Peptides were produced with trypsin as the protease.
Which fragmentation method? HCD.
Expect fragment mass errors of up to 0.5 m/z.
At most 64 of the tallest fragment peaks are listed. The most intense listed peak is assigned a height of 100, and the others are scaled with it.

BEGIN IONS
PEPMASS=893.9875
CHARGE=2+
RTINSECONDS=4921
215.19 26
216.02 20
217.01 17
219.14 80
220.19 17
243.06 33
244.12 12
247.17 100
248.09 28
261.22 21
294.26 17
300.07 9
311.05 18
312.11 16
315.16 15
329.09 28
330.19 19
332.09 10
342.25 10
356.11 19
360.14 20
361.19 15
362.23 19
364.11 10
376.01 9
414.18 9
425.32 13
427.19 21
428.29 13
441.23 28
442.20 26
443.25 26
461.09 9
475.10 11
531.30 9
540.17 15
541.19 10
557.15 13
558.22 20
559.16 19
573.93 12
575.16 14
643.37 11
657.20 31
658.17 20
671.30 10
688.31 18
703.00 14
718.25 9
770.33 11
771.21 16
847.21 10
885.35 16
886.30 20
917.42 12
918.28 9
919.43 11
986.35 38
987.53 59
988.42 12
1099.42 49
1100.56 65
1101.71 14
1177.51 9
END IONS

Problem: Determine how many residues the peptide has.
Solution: Its length is 15 residues.

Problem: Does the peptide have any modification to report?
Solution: No.

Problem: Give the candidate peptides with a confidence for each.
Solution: {"FVITNLITDISEFFK": "high"}

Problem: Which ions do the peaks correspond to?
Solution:
  294.26 y2 +FK
  441.23 y3 +F
  657.20 y5 +SE
  770.33 y6 +I
  986.35 y8 +TD
  1099.42 y9 +I
  247.17 b2 +FV
  360.14 b3 +I
  461.09 b4 +T
  575.16 b5 +N
  688.31 b6 +L
  342.25 b3-H2O
  557.15 b5-H2O
  558.22 b5-NH3
  671.30 b6-NH3
  219.14 a2
  332.09 a3
  443.25 b4-H2O or y7++